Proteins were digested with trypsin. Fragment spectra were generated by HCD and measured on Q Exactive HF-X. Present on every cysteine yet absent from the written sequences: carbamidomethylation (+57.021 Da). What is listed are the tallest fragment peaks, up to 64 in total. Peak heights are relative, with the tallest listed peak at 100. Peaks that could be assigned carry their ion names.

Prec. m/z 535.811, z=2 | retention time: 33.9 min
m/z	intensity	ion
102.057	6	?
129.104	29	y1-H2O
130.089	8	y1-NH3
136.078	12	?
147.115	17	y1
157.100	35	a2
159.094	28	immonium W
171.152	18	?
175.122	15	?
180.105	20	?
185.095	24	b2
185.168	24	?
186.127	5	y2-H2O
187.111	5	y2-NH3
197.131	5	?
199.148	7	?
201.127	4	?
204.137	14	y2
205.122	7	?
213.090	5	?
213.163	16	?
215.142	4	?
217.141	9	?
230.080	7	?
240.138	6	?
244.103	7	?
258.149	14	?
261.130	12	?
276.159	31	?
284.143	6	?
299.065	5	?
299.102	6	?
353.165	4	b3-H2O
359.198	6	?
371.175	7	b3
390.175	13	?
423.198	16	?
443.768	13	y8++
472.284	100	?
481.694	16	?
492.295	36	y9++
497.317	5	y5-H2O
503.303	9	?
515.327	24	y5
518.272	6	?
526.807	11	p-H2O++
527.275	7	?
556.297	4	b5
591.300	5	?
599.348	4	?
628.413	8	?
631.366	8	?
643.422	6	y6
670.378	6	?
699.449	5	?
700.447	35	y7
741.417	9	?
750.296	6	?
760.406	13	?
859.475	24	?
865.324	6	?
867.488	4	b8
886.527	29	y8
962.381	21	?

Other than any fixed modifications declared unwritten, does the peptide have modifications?
No, there is none to report.

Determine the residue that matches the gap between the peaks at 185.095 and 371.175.
Observed difference: 186.080. Matching residue: tryptophan (W). Residue mass: 186.079.

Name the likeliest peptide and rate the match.
SPWGKPTLGK 99%

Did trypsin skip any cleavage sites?
None.

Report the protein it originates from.
Large ribosomal subunit protein uL2 (rplB, A0A1D2JV97, Brochothrix thermosphacta), residues 249 to 258.

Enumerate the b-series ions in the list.
b2, b3, b5 and b8.

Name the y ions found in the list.
y1, y2, y5, y6, y7, y8 and y9.